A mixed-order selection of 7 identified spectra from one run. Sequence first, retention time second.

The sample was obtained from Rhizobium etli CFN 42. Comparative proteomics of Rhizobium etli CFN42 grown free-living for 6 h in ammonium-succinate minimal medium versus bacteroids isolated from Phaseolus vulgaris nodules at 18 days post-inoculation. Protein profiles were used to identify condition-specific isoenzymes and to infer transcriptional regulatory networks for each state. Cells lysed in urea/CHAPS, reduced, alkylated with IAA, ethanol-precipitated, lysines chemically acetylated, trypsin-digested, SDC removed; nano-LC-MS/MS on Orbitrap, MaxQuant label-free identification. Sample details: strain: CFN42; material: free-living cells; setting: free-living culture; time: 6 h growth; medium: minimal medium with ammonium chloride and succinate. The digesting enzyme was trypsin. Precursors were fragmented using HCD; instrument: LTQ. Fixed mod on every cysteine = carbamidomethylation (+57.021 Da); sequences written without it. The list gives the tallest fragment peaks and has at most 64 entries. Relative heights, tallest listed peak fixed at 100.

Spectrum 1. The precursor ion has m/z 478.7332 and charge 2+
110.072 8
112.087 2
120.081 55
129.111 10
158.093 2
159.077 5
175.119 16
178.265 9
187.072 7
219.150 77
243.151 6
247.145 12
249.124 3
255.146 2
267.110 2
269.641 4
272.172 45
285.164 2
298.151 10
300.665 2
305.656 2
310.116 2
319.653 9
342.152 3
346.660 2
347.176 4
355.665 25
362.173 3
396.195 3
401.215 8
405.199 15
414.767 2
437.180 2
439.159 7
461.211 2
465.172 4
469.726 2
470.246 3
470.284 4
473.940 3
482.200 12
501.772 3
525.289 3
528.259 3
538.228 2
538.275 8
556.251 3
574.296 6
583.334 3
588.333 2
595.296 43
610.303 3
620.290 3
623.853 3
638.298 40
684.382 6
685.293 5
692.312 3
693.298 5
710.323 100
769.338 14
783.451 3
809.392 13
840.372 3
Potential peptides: {"FVDGHEPR": "99%"}
Labelled peaks:
110.072 8 imm H
112.087 2 imm R-NH3
120.081 55 imm F
129.111 10 unassigned
158.093 2 y1-NH3
159.077 5 unassigned
175.119 16 y1
178.265 9 unassigned
187.072 7 unassigned
219.150 77 a2
243.151 6 unassigned
247.145 12 b2
249.124 3 unassigned
255.146 2 y2-NH3
267.110 2 internal HE
269.641 4 y4++
272.172 45 y2
285.164 2 unassigned
298.151 10 y5++
300.665 2 unassigned
305.656 2 unassigned
310.116 2 internal DGH
319.653 9 unassigned
342.152 3 unassigned
346.660 2 y6-H2O++
347.176 4 unassigned
355.665 25 y6++
362.173 3 b3
396.195 3 y7-H2O++
401.215 8 y3
405.199 15 y7++
414.767 2 unassigned
437.180 2 unassigned
439.159 7 internal DGHE
461.211 2 unassigned
465.172 4 unassigned
469.726 2 prec-H2O++
470.246 3 unassigned
470.284 4 unassigned
473.940 3 unassigned
482.200 12 unassigned
501.772 3 unassigned
525.289 3 unassigned
528.259 3 a5
538.228 2 unassigned
538.275 8 y4
556.251 3 b5
574.296 6 unassigned
583.334 3 unassigned
588.333 2 unassigned
595.296 43 y5
610.303 3 unassigned
620.290 3 unassigned
623.853 3 unassigned
638.298 40 unassigned
684.382 6 unassigned
685.293 5 b6
692.312 3 y6-H2O
693.298 5 y6-NH3
710.323 100 y6
769.338 14 unassigned
783.451 3 unassigned
809.392 13 y7
840.372 3 unassigned
Recorded at 30.8 min

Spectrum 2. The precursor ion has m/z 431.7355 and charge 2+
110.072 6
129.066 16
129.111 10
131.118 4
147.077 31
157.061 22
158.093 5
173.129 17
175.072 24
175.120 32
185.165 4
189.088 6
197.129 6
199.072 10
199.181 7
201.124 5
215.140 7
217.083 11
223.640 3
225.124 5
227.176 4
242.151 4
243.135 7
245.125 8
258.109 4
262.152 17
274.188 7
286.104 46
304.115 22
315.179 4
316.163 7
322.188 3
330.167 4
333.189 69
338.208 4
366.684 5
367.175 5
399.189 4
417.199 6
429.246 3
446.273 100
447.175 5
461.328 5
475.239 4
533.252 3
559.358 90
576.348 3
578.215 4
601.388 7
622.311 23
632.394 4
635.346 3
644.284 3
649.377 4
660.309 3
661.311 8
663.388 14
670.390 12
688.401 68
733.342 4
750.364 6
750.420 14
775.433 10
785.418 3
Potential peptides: {"SSELLASR": "99%"}
Labelled peaks:
110.072 6 unassigned
129.066 16 unassigned
129.111 10 unassigned
131.118 4 unassigned
147.077 31 a2
157.061 22 b2-H2O
158.093 5 y1-NH3
173.129 17 unassigned
175.072 24 b2
175.120 32 y1
185.165 4 unassigned
189.088 6 internal SE-CO
197.129 6 unassigned
199.072 10 internal SE-H2O
199.181 7 internal LL-CO
201.124 5 unassigned
215.140 7 internal EL-CO
217.083 11 internal SE
223.640 3 y4++
225.124 5 internal EL-H2O
227.176 4 internal LL
242.151 4 unassigned
243.135 7 internal EL
245.125 8 y2-NH3
258.109 4 unassigned
262.152 17 y2
274.188 7 unassigned
286.104 46 b3-H2O
304.115 22 b3
315.179 4 y3-H2O
316.163 7 y3-NH3
322.188 3 unassigned
330.167 4 internal SEL
333.189 69 y3
338.208 4 unassigned
366.684 5 unassigned
367.175 5 unassigned
399.189 4 b4-H2O
417.199 6 b4
429.246 3 y4-NH3
446.273 100 y4
447.175 5 unassigned
461.328 5 unassigned
475.239 4 unassigned
533.252 3 unassigned
559.358 90 y5
576.348 3 unassigned
578.215 4 unassigned
601.388 7 unassigned
622.311 23 unassigned
632.394 4 unassigned
635.346 3 unassigned
644.284 3 unassigned
649.377 4 unassigned
660.309 3 unassigned
661.311 8 unassigned
663.388 14 unassigned
670.390 12 y6-H2O
688.401 68 y6
733.342 4 unassigned
750.364 6 unassigned
750.420 14 unassigned
775.433 10 y7
785.418 3 unassigned
Recorded at 45.3 min

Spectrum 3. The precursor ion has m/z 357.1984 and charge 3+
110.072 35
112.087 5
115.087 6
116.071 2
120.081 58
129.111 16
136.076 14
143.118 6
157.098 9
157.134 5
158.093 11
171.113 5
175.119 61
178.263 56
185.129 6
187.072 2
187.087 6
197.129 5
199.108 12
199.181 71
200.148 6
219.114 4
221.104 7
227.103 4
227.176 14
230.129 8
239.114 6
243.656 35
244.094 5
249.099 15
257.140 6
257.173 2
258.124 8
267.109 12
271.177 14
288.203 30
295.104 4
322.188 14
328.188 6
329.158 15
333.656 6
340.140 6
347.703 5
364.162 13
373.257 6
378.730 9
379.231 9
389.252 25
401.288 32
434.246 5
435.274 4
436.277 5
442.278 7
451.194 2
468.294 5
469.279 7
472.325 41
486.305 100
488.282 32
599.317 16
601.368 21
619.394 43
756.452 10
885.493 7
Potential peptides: {"SPEHFALLR": "99%"}
Labelled peaks:
110.072 35 imm H
112.087 5 imm R-NH3
115.087 6 unassigned
116.071 2 unassigned
120.081 58 imm F
129.111 16 unassigned
136.076 14 unassigned
143.118 6 unassigned
157.098 9 a2
157.134 5 unassigned
158.093 11 y1-NH3
171.113 5 unassigned
175.119 61 y1
178.263 56 unassigned
185.129 6 unassigned
187.072 2 unassigned
187.087 6 unassigned
197.129 5 unassigned
199.108 12 unassigned
199.181 71 unassigned
200.148 6 unassigned
219.114 4 unassigned
221.104 7 unassigned
227.103 4 unassigned
227.176 14 unassigned
230.129 8 unassigned
239.114 6 unassigned
243.656 35 unassigned
244.094 5 unassigned
249.099 15 unassigned
257.140 6 unassigned
257.173 2 unassigned
258.124 8 unassigned
267.109 12 unassigned
271.177 14 y2-NH3
288.203 30 y2
295.104 4 unassigned
322.188 14 unassigned
328.188 6 y8+++
329.158 15 unassigned
333.656 6 unassigned
340.140 6 unassigned
347.703 5 unassigned
364.162 13 internal PEH
373.257 6 unassigned
378.730 9 y6++
379.231 9 unassigned
389.252 25 unassigned
401.288 32 y3
434.246 5 y7-H2O++
435.274 4 unassigned
436.277 5 unassigned
442.278 7 unassigned
451.194 2 b4
468.294 5 unassigned
469.279 7 unassigned
472.325 41 y4
486.305 100 unassigned
488.282 32 unassigned
599.317 16 unassigned
601.368 21 unassigned
619.394 43 y5
756.452 10 y6
885.493 7 y7
Recorded at 74.0 min

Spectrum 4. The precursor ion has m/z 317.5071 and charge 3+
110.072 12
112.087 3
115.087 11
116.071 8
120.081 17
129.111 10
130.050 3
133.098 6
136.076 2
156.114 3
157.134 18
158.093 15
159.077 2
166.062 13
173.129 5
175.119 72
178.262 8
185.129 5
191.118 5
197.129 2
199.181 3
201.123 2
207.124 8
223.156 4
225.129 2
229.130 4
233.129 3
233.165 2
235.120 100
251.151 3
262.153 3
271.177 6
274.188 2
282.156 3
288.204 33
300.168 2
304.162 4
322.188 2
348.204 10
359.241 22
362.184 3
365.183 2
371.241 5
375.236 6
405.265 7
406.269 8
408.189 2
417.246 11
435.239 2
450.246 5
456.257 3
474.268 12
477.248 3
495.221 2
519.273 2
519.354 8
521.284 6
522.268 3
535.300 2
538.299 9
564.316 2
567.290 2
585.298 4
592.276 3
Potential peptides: {"PHIEDAIR": "99%"}
Labelled peaks:
110.072 12 imm H
112.087 3 imm R-NH3
115.087 11 unassigned
116.071 8 unassigned
120.081 17 unassigned
129.111 10 unassigned
130.050 3 unassigned
133.098 6 unassigned
136.076 2 unassigned
156.114 3 unassigned
157.134 18 internal AI-CO
158.093 15 y1-NH3
159.077 2 unassigned
166.062 13 unassigned
173.129 5 unassigned
175.119 72 y1
178.262 8 unassigned
185.129 5 internal AI
191.118 5 unassigned
197.129 2 unassigned
199.181 3 unassigned
201.123 2 unassigned
207.124 8 a2
223.156 4 internal HI-CO
225.129 2 unassigned
229.130 4 unassigned
233.129 3 unassigned
233.165 2 unassigned
235.120 100 b2
251.151 3 internal HI
262.153 3 unassigned
271.177 6 y2-NH3
274.188 2 unassigned
282.156 3 unassigned
288.204 33 y2
300.168 2 unassigned
304.162 4 unassigned
322.188 2 unassigned
348.204 10 b3
359.241 22 y3
362.184 3 unassigned
365.183 2 unassigned
371.241 5 unassigned
375.236 6 unassigned
405.265 7 unassigned
406.269 8 unassigned
408.189 2 unassigned
417.246 11 unassigned
435.239 2 unassigned
450.246 5 unassigned
456.257 3 y4-H2O
474.268 12 y4
477.248 3 b4
495.221 2 internal HIED
519.273 2 unassigned
519.354 8 unassigned
521.284 6 unassigned
522.268 3 unassigned
535.300 2 unassigned
538.299 9 unassigned
564.316 2 unassigned
567.290 2 unassigned
585.298 4 y5-H2O
592.276 3 b5
Recorded at 44.4 min

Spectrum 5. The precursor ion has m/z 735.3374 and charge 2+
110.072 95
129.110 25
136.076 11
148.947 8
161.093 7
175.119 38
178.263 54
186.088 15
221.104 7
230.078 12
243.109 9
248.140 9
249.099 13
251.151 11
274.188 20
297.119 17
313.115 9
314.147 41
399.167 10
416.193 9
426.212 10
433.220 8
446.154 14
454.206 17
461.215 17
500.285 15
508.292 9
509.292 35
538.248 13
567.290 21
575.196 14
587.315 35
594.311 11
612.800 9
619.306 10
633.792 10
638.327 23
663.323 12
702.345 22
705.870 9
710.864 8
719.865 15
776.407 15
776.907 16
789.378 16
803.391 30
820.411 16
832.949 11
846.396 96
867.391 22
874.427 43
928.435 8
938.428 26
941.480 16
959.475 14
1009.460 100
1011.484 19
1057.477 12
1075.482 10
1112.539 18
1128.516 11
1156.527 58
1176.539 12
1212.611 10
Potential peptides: {"ANQFYGSDSPEVR": "99%"}
Labelled peaks:
110.072 95 unassigned
129.110 25 unassigned
136.076 11 imm Y
148.947 8 unassigned
161.093 7 unassigned
175.119 38 y1
178.263 54 unassigned
186.088 15 b2
221.104 7 unassigned
230.078 12 unassigned
243.109 9 unassigned
248.140 9 unassigned
249.099 13 unassigned
251.151 11 unassigned
274.188 20 y2
297.119 17 b3-NH3
313.115 9 unassigned
314.147 41 b3
399.167 10 unassigned
416.193 9 unassigned
426.212 10 unassigned
433.220 8 a4
446.154 14 unassigned
454.206 17 unassigned
461.215 17 b4
500.285 15 y4
508.292 9 unassigned
509.292 35 unassigned
538.248 13 unassigned
567.290 21 unassigned
575.196 14 unassigned
587.315 35 y5
594.311 11 unassigned
612.800 9 unassigned
619.306 10 unassigned
633.792 10 y11-H2O++
638.327 23 unassigned
663.323 12 unassigned
702.345 22 y6
705.870 9 unassigned
710.864 8 unassigned
719.865 15 unassigned
776.407 15 unassigned
776.907 16 unassigned
789.378 16 y7
803.391 30 unassigned
820.411 16 unassigned
832.949 11 unassigned
846.396 96 y8
867.391 22 unassigned
874.427 43 unassigned
928.435 8 unassigned
938.428 26 unassigned
941.480 16 unassigned
959.475 14 unassigned
1009.460 100 y9
1011.484 19 unassigned
1057.477 12 unassigned
1075.482 10 unassigned
1112.539 18 unassigned
1128.516 11 unassigned
1156.527 58 y10
1176.539 12 unassigned
1212.611 10 unassigned
Recorded at 69.6 min

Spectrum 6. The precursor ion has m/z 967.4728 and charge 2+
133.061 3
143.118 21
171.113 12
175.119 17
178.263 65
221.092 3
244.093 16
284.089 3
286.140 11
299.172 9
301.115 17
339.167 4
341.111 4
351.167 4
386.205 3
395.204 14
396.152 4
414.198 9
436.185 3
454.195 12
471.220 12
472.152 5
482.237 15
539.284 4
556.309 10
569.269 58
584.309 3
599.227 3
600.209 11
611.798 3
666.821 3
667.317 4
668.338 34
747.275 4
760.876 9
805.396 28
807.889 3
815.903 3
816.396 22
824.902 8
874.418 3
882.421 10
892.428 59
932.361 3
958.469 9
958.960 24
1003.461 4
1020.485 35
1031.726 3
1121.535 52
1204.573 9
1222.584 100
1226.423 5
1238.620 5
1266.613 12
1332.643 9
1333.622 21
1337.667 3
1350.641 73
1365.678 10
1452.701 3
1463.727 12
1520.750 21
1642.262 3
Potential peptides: {"GIN[Deamidated]QGLQTTQSHVSSGYR": "99%"}
Labelled peaks:
133.061 3 unassigned
143.118 21 a2
171.113 12 b2
175.119 17 y1
178.263 65 unassigned
221.092 3 internal GY
244.093 16 internal N[Deamidated]Q
284.089 3 unassigned
286.140 11 b3
299.172 9 internal QGL
301.115 17 internal N[Deamidated]QG
339.167 4 unassigned
341.111 4 unassigned
351.167 4 unassigned
386.205 3 a4
395.204 14 y3
396.152 4 unassigned
414.198 9 b4
436.185 3 unassigned
454.195 12 b5-NH3
471.220 12 b5
472.152 5 unassigned
482.237 15 y4
539.284 4 unassigned
556.309 10 a6
569.269 58 y5
584.309 3 b6
599.227 3 unassigned
600.209 11 unassigned
611.798 3 y11++
666.821 3 y12-H2O++
667.317 4 y12-NH3++
668.338 34 y6
747.275 4 unassigned
760.876 9 y14++
805.396 28 y7
807.889 3 unassigned
815.903 3 y15-H2O++
816.396 22 y15-NH3++
824.902 8 y15++
874.418 3 y8-H2O
882.421 10 y16++
892.428 59 y8
932.361 3 unassigned
958.469 9 prec-H2O++
958.960 24 prec-NH3++
1003.461 4 y9-NH3
1020.485 35 y9
1031.726 3 unassigned
1121.535 52 y10
1204.573 9 y11-H2O
1222.584 100 y11
1226.423 5 unassigned
1238.620 5 a12
1266.613 12 b12
1332.643 9 y12-H2O
1333.622 21 y12-NH3
1337.667 3 unassigned
1350.641 73 y12
1365.678 10 b13
1452.701 3 b14
1463.727 12 y13
1520.750 21 y14
1642.262 3 unassigned
Recorded at 66.6 min

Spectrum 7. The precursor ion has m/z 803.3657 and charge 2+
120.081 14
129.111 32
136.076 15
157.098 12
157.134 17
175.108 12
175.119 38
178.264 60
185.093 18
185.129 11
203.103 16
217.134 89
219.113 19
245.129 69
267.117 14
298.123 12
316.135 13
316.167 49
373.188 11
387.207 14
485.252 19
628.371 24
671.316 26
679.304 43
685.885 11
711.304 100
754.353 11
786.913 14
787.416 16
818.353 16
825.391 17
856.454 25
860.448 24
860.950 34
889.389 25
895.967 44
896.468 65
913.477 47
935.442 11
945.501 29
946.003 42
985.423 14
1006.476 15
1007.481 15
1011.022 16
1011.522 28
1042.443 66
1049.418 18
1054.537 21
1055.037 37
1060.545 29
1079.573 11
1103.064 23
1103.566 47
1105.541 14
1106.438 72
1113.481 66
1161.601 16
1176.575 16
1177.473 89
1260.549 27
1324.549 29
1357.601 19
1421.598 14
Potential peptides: {"LAPFAGCAM[Oxidation]GEYFR": "99%"}
Labelled peaks:
120.081 14 imm F
129.111 32 unassigned
136.076 15 imm Y
157.098 12 unassigned
157.134 17 a2
175.108 12 unassigned
175.119 38 y1
178.264 60 unassigned
185.093 18 unassigned
185.129 11 b2
203.103 16 unassigned
217.134 89 unassigned
219.113 19 unassigned
245.129 69 unassigned
267.117 14 unassigned
298.123 12 unassigned
316.135 13 unassigned
316.167 49 internal APF
373.188 11 internal PFAG
387.207 14 internal APFA
485.252 19 y3
628.371 24 unassigned
671.316 26 y5
679.304 43 y12-CH4SO++
685.885 11 unassigned
711.304 100 y12++
754.353 11 y6-CH4SO
786.913 14 unassigned
787.416 16 unassigned
818.353 16 y6
825.391 17 y7-CH4SO
856.454 25 unassigned
860.448 24 unassigned
860.950 34 unassigned
889.389 25 y7
895.967 44 unassigned
896.468 65 unassigned
913.477 47 unassigned
935.442 11 unassigned
945.501 29 unassigned
946.003 42 unassigned
985.423 14 y8-CH4SO
1006.476 15 unassigned
1007.481 15 unassigned
1011.022 16 unassigned
1011.522 28 unassigned
1042.443 66 y9-CH4SO
1049.418 18 y8
1054.537 21 unassigned
1055.037 37 unassigned
1060.545 29 unassigned
1079.573 11 unassigned
1103.064 23 unassigned
1103.566 47 unassigned
1105.541 14 unassigned
1106.438 72 y9
1113.481 66 y10-CH4SO
1161.601 16 unassigned
1176.575 16 unassigned
1177.473 89 y10
1260.549 27 y11-CH4SO
1324.549 29 y11
1357.601 19 y12-CH4SO
1421.598 14 y12
Recorded at 121.2 min